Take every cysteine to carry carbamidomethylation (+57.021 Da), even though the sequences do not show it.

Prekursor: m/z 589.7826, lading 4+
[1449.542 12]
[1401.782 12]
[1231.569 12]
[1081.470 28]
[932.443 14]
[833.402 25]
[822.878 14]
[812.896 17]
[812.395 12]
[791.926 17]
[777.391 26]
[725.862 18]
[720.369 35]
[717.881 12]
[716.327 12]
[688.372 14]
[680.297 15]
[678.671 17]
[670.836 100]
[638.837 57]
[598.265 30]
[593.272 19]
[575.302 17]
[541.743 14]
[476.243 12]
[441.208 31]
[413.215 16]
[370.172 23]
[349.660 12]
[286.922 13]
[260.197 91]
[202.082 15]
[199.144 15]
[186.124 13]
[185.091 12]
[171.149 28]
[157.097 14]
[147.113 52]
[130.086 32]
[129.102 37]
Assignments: 147.113 (y1 +K), 260.197 (y2 +I), 670.836 (y12++), 720.369 (y13++ +V), 777.391 (y14++ +N), 185.091 (b2 +SP), 370.172 (b4 +NA), 441.208 (b5 +A), 716.327 (b8 +STS), 129.102 (y1-H2O), 130.086 (y1-NH3), 638.837 (y12-CH4SO++), 688.372 (y13-CH4SO++), 812.395 (y15-NH3++), 157.097 (a2), 413.215 (a5), 202.082 (int(SN)), 812.896 (y15-NH3++ M+1)
Sequence: SPNAASTSSNVTM[+15.9949]TRGAANFDIK
Probability: 90%
Mods: oxidation on M13 | Molecular formula: C96H158N30O37S | Bond coverage: 9 of 22 | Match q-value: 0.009

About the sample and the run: The proteins had been digested by trypsin. Instrument: Orbitrap Exploris 480, HCD.